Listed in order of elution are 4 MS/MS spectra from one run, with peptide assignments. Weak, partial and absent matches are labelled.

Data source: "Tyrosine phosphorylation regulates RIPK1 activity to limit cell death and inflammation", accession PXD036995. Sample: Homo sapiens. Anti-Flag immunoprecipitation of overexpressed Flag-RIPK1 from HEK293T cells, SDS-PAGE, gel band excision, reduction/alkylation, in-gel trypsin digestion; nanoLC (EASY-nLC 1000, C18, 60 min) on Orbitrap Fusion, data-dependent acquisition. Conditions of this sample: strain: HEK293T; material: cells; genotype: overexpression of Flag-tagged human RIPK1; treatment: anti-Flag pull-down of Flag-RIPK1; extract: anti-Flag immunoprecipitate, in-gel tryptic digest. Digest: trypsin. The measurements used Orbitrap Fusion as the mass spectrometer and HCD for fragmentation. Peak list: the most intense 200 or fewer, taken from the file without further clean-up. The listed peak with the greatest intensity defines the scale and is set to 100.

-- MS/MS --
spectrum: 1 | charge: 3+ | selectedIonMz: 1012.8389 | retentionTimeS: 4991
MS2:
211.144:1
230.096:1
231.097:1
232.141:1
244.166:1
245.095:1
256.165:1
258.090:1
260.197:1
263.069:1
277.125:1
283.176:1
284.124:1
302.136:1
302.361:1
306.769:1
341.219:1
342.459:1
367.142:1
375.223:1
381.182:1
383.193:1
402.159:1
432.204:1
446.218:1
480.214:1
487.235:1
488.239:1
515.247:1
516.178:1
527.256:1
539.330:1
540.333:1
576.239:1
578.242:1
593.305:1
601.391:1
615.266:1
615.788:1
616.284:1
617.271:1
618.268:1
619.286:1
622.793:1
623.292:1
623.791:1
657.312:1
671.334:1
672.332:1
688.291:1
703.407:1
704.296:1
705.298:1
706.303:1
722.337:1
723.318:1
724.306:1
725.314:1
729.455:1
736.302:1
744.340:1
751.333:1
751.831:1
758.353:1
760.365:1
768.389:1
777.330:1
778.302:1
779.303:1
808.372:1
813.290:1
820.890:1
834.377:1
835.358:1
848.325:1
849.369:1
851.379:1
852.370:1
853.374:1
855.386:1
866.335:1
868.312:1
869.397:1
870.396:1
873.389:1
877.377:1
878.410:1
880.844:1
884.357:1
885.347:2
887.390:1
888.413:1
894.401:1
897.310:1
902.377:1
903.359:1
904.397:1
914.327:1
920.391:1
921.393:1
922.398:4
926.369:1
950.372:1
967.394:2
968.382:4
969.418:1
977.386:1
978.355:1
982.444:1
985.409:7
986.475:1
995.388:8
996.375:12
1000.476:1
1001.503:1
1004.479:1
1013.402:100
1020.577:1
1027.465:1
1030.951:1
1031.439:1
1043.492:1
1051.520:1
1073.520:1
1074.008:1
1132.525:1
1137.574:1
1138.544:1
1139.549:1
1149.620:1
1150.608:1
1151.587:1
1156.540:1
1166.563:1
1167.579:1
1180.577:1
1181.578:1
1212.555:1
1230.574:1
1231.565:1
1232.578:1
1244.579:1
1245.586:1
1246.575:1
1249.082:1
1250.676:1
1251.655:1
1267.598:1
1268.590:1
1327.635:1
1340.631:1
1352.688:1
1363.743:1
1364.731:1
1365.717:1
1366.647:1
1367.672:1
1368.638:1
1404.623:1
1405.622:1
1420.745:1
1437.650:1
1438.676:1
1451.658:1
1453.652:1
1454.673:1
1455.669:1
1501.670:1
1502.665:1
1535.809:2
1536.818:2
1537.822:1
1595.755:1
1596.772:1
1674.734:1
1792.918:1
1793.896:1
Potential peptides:
1) ALAEGVSASLHTLLGDPC(+57.02)PM(+15.99)LE(+14.02)SPGAPC(+57.02)R [very weak]
Matched peaks:
* 256.165 = b3+
* 432.204 = y3+
* 622.793 = y11++
* 623.292 = y11++ 13C
* 623.791 = y11++ 13C2
* 657.312 = y6+
* 744.340 = y7+
* 751.333 = y13++
* 751.831 = y13++ 13C
* 768.389 = b9-H2O+
* 869.397 = y8-H2O+
* 887.390 = y8+
* 1000.476 = y9+
* 1137.574 = b12+
* 1180.577 = y11-CH4SO+
* 1181.578 = y11-CH4SO+ 13C
* 1244.579 = y11+
* 1245.586 = y11+ 13C
* 1250.676 = b13+
* 1267.598 = b25++
* 1363.743 = b14+
* 1404.623 = y12+
* 1405.622 = y12+ 13C
* 1501.670 = y13+
* 1502.665 = y13+ 13C
* 1535.809 = b16+
* 1536.818 = b16+ 13C
* 1537.822 = b16+ 13C2
* 1792.918 = b18+

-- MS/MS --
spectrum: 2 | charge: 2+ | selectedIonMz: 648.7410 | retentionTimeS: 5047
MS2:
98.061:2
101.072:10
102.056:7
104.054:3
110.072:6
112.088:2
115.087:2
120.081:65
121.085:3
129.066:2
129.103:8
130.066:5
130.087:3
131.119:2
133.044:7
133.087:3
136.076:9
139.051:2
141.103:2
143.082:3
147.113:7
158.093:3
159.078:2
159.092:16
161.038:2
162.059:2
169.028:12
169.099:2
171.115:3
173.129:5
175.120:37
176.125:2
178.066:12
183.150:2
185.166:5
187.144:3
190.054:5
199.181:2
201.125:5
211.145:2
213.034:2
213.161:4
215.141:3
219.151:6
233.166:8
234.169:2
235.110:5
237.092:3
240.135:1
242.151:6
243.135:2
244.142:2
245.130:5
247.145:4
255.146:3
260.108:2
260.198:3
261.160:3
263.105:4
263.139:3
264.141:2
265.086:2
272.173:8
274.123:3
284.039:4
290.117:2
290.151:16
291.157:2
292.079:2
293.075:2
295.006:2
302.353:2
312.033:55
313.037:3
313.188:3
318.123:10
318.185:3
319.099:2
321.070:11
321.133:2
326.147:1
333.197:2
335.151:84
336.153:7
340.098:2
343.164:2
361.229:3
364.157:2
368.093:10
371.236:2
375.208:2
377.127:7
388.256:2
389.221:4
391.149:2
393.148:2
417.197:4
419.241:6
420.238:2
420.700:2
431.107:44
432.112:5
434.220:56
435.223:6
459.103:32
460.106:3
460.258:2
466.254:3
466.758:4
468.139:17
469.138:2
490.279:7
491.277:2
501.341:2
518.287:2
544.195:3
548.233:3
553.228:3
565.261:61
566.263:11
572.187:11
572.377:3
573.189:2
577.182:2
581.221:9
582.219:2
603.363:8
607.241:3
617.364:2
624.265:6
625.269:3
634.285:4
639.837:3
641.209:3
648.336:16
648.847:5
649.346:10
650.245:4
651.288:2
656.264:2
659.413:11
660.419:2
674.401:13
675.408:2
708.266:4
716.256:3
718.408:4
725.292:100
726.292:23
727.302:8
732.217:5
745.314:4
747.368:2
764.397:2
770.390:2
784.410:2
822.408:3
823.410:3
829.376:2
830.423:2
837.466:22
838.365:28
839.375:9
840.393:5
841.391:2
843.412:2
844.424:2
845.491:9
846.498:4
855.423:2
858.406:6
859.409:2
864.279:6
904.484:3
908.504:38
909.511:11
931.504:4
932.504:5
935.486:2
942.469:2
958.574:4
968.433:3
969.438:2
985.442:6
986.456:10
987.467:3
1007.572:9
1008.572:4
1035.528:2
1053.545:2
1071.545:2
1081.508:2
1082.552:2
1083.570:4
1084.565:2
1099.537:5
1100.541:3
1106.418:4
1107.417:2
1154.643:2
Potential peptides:
1) C(+57.02)C(+47.98)FLC(+57.02)MVC(+57.02)R [strong]
Molecular formula: C49H81N15O16S5
Cleavages seen: 7 of 8
Matched peaks:
* 104.054 = M immonium
* 112.088 = R-NH3 immonium
* 120.081 = F immonium
* 121.085 = F immonium 13C
* 133.044 = a1+
* 158.093 = y1-NH3+
* 175.120 = y1+
* 176.125 = y1+ 13C
* 233.166 = internal FL-CO
* 234.169 = internal FL-CO 13C
* 260.108 = internal VC(+57.02)
* 261.160 = internal FL
* 274.123 = internal LC(+57.02)
* 284.039 = a2+
* 292.079 = internal C(+57.02)M
* 312.033 = b2+
* 313.037 = b2+ 13C
* 318.123 = y2-NH3+
* 335.151 = y2+
* 336.153 = y2+ 13C
* 391.149 = internal C(+57.02)MV
* 417.197 = y3-NH3+
* 431.107 = a3+
* 432.112 = a3+ 13C
* 434.220 = y3+
* 435.223 = y3+ 13C
* 459.103 = b3+
* 460.106 = b3+ 13C
* 544.195 = a4+
* 548.233 = y4-NH3+
* 565.261 = y4+
* 566.263 = y4+ 13C
* 572.187 = b4+
* 573.189 = b4+ 13C
* 708.266 = y5-NH3+
* 725.292 = y5+
* 726.292 = y5+ 13C
* 727.302 = y5+ 13C2
* 732.217 = b5+
* 985.442 = y7+

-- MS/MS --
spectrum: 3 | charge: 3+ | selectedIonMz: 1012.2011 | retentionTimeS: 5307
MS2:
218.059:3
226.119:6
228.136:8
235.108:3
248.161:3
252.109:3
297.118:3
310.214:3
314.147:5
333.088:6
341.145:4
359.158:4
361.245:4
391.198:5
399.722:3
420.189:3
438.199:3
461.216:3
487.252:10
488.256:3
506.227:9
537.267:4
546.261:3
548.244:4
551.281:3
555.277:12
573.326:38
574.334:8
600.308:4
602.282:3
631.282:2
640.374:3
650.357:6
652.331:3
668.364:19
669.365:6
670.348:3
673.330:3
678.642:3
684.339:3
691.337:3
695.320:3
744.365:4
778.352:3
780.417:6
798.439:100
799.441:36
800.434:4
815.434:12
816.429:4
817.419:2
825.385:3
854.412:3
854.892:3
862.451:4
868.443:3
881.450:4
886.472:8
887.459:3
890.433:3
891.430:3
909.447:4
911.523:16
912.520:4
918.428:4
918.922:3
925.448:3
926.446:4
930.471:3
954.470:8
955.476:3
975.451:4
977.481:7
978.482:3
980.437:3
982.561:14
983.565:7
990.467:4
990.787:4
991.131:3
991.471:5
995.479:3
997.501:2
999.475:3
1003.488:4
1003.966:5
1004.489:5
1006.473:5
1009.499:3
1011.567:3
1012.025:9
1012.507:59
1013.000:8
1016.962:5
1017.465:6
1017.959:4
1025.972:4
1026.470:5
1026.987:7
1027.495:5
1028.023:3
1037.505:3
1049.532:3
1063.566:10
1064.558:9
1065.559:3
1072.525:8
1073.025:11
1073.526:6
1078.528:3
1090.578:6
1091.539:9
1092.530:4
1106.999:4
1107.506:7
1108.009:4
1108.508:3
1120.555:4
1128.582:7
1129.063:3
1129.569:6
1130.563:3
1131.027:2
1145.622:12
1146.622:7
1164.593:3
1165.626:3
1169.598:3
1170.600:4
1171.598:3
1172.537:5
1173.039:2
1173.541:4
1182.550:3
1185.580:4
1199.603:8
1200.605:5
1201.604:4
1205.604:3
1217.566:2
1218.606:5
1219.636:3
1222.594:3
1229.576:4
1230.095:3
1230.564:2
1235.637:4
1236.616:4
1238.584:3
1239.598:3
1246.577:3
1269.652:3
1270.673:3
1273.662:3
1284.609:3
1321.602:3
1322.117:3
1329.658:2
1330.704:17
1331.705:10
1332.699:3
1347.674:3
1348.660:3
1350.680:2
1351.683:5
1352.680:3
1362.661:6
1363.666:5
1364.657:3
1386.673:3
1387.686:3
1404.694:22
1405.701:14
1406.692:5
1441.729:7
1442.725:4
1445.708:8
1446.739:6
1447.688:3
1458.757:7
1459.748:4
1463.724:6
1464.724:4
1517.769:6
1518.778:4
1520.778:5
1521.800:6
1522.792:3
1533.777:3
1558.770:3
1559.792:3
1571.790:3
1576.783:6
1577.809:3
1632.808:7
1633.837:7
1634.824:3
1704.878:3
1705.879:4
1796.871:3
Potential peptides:
1) PSSSPVIFAGGQAYTIQGQYAIPQPDLTK [very strong]
Molecular formula: C138H212N34O43
Cleavages seen: 18 of 28
Matched peaks:
* 226.119 = internal PQ
* 235.108 = internal AY
* 248.161 = y2+
* 310.214 = internal PVI
* 314.147 = internal QGQ
* 341.145 = b4-H2O+
* 359.158 = b4+
* 361.245 = y3+
* 399.722 = y7++
* 420.189 = internal GQAY
* 438.199 = b5-H2O+
* 537.267 = b6-H2O+
* 551.281 = internal PQPDL
* 555.277 = b6+
* 573.326 = y5+
* 574.334 = y5+ 13C
* 650.357 = b7-H2O+
* 652.331 = internal PQPDLT
* 668.364 = b7+
* 669.365 = b7+ 13C
* 780.417 = y7-H2O+
* 798.439 = y7+
* 799.441 = y7+ 13C
* 815.434 = b8+
* 886.472 = b9+
* 911.523 = y8+
* 912.520 = y8+ 13C
* 982.561 = y9+
* 983.565 = y9+ 13C
* 1128.582 = b12+
* 1145.622 = y10+
* 1146.622 = y10+ 13C
* 1199.603 = b13+
* 1200.605 = b13+ 13C
* 1201.604 = b13+ 13C2
* 1330.704 = y12+
* 1331.705 = y12+ 13C
* 1332.699 = y12+ 13C2
* 1362.661 = b14+
* 1363.666 = b14+ 13C
* 1441.729 = y13-NH3+
* 1442.725 = y13-NH3+ 13C
* 1445.708 = b15-H2O+
* 1458.757 = y13+
* 1459.748 = y13+ 13C
* 1463.724 = b15+
* 1464.724 = b15+ 13C
* 1559.792 = b16-NH3+
* 1704.878 = b17+
* 1705.879 = b17+ 13C

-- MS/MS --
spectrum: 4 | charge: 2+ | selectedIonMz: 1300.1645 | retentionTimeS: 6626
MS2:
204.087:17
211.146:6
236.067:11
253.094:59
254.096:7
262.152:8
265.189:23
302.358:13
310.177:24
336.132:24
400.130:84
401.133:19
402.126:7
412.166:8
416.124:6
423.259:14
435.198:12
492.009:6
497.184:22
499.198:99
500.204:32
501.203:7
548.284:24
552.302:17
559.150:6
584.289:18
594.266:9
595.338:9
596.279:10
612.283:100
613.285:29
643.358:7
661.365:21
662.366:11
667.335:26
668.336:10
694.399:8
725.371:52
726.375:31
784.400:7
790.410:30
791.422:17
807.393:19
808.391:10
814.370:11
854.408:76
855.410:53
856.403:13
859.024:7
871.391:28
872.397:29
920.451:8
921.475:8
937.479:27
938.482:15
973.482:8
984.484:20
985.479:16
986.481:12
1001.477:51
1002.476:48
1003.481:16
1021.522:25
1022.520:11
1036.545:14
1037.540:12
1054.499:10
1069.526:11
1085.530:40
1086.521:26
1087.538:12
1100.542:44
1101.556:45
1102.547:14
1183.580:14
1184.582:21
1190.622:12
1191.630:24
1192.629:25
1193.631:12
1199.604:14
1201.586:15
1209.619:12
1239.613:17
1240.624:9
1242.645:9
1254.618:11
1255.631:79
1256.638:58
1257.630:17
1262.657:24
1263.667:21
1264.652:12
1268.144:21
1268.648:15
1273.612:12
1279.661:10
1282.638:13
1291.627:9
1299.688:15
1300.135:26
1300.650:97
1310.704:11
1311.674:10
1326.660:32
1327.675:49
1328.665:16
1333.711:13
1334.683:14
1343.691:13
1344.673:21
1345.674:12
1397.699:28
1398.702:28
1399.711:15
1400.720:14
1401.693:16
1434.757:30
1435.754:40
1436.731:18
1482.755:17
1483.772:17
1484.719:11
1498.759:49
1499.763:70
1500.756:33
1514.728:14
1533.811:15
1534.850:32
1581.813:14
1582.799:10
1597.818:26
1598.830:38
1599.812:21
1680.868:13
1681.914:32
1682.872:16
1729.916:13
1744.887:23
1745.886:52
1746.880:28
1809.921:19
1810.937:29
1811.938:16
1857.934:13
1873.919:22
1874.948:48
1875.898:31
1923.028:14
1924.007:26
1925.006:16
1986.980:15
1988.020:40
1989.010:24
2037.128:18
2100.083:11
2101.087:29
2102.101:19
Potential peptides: no reliable match